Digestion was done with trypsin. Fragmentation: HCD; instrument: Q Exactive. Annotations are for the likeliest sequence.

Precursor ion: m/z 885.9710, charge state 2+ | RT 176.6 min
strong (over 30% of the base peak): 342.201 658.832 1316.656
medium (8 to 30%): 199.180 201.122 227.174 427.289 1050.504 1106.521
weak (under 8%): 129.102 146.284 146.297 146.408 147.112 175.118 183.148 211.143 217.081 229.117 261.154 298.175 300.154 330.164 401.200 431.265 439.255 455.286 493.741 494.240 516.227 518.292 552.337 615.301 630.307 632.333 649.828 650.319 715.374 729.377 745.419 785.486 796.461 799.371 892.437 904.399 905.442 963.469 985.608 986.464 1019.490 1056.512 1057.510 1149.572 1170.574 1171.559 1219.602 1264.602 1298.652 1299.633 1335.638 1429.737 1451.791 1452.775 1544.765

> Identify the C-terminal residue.
Residue: lysine (K).

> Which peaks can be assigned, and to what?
{"y1-H2O": 129.102, "y1": 147.112, "internal-IP-CO": 183.148, "a2": 199.180, "internal-IS": 201.122, "internal-IP": 211.143, "b2": 227.174, "internal-ID": 229.117, "y2": 261.154, "internal-PIS": 298.175, "b3": 342.201, "a4": 427.289, "internal-IDIP": 439.255, "b4": 455.286, "b5": 552.337, "y12-H2O²⁺": 649.828, "y12-NH3²⁺": 650.319, "y12²⁺": 658.832, "y13²⁺": 715.374, "y8": 905.442, "y9": 1019.490, "y10": 1106.521, "y11": 1219.602, "y12-H2O": 1298.652, "y12-NH3": 1299.633, "y12": 1316.656, "y13": 1429.737, "y14": 1544.765}

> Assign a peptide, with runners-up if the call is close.
LIDIPISNCINSNINK
Conf.: 0.99

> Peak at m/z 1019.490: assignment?
m/z 1019.490 is labelled y9, which refers to the last 9 residues (NCINSNINK), charge 1+.

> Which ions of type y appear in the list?
y1, y2, y8, y9, y10, y11, y12, y13 and y14.

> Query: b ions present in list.
b2, b3, b4 and b5.